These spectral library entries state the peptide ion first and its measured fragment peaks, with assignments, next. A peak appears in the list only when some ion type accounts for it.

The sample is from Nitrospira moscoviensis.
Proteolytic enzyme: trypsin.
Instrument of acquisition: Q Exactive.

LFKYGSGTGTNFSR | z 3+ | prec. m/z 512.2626
112.088	11	imm R-NH3
120.081	100	imm F
136.076	47	imm Y
158.093	20	y_1-NH3
175.119	69	y_1
186.124	9	b_3-H2O(2+)
233.166	36	a_2
262.152	17	y_2
409.220	22	y_3
506.236	7	y_4-NH3
523.263	35	y_4
624.311	13	y_5
681.332	26	y_6
965.437	7	y_10-H2O
1128.501	9	y_11-H2O
1146.523	14	y_11
Est. probability: 99%